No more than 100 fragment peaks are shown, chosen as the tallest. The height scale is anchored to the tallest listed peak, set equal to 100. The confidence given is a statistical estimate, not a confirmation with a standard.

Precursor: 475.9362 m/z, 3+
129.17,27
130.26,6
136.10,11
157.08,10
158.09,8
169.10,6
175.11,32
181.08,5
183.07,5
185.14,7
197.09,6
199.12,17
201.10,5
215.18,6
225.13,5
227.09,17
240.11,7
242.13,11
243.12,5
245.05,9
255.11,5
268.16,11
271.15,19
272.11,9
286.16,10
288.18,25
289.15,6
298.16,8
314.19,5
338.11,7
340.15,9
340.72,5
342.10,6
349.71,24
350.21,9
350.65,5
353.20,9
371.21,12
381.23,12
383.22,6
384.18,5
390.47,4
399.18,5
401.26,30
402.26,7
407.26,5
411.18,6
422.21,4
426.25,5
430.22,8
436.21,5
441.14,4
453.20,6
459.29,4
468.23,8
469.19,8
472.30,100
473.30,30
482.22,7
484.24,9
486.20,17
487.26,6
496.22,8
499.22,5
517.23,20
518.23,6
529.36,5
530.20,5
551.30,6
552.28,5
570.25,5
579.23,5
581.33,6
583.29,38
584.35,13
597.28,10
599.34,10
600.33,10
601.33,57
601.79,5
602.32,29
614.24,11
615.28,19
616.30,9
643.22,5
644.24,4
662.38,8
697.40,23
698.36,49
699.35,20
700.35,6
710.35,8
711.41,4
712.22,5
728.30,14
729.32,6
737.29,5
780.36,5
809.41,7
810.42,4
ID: IKEIDEPEAILR
Est. probability: 0.99
Could also be: none
Precursor error: -0.5 ppm; Intensity explained: 47%; Bond coverage: 10 of 11; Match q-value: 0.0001; Protein's organism: Trichodesmium erythraeum; Neutral mass: 1424.787 Da; Order not fixed by the main ion series: I1-K2
What each peak is: {"472.30": "y4", "601.33": "y5", "698.36": "y6", "583.29": "y5-H2O", "175.11": "y1", "401.26": "y3", "473.30": "y4 isotope", "288.18": "y2", "349.71": "y6++", "699.35": "y6 isotope", "271.15": "y2-NH3", "728.30": "b6", "371.21": "b3", "242.13": "b2", "599.34": "b5", "157.08": "y1-H2O", "353.20": "b3-H2O", "484.24": "b4", "710.35": "b6-H2O", "402.26": "y3 isotope", "581.33": "b5-H2O", "383.22": "y3-H2O", "729.32": "b6 isotope", "225.13": "b2-NH3", "711.41": "b6-H2O isotope"}

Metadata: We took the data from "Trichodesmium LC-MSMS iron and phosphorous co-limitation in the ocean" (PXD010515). Sample from Trichodesmium erythraeum IMS101. Conditions of this sample: strain: IMS101. Protease: trypsin. The experiment used Orbitrap Fusion as its mass spectrometer. MS2 resolution: low (0.5 m/z tolerance).